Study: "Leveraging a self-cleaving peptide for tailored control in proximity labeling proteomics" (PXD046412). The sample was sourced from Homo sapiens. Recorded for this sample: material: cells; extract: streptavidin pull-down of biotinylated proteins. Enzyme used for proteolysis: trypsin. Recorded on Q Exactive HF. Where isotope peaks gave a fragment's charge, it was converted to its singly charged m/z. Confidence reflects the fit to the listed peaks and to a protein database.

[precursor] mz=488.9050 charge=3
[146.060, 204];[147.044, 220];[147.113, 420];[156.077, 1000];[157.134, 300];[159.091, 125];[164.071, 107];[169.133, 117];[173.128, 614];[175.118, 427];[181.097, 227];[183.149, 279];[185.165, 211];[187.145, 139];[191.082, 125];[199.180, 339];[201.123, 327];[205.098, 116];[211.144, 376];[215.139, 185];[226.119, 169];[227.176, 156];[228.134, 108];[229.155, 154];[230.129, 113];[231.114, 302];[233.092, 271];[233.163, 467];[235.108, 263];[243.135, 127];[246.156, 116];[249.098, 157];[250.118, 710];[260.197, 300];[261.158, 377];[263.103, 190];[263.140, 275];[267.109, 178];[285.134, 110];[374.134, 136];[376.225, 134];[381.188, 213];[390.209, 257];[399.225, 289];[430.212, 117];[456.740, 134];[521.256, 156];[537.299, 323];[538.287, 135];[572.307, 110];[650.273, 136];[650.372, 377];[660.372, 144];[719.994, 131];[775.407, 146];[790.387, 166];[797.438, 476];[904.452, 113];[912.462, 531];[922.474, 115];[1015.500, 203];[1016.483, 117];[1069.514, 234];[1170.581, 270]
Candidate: NYQFDFLRPQH (99%)
Molecular formula: C68H93N19O18 | Theoretical neutral mass: 1463.6946 Da | Precursor mass error: -1.0 ppm | Bond coverage: 6 of 10 | Protein's organism: Homo sapiens | Observed mass: 1463.693 Da | Termini: one end was not made by the enzyme | Order not fixed by the main ion series: N1-F4, P9-Q10
Peak assignments: 156.077 -> y(1), 381.188 -> y(3), 537.299 -> y(4), 650.372 -> y(5), 797.438 -> y(6), 399.225 -> y(6) 2+, 912.462 -> y(7), 456.740 -> y(7) 2+, 267.109 -> y(2)-NH3, 1170.581 -> y(9)-NH3, 250.118 -> a(2)